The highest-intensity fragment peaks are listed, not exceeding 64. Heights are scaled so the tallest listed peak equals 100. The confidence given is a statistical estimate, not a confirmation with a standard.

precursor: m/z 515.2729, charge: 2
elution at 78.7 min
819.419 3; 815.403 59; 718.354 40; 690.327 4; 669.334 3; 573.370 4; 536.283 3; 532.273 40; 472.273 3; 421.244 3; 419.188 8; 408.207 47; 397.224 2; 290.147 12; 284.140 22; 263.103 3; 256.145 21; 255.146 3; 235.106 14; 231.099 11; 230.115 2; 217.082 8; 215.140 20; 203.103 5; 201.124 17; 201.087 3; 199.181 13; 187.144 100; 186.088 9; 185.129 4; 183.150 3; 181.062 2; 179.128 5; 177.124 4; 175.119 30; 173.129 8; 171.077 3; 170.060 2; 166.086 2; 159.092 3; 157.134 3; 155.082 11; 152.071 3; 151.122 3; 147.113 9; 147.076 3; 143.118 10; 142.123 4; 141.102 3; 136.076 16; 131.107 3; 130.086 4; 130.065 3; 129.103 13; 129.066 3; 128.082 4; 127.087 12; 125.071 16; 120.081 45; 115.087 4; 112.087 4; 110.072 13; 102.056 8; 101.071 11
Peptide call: TIPWLEDR (0.70); TIPWLEN(deam)R (0.20)
The evidence is split between these peptides.
Measured neutral mass: 1028.531 Da
Assignments (first sequence):
mz,ion
175.119,y1
290.147,y2
419.188,y3
532.273,y4
718.354,y5
815.403,y6
408.207,y6²⁺
215.140,b2
187.144,a2
256.145,PW-CO internal
284.140,PW internal
397.224,IPW internal
102.056,Imm-E
112.087,Imm-R-NH3
159.092,Imm-W

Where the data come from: Sample origin: Homo sapiens. Experimental condition: strain: primary HUVEC; material: umbilical vein endothelial cells; mixed conditions: Rickettsia conorii infected vs LPS stimulated. Digest: trypsin. The peptide ions were fragmented by HCD.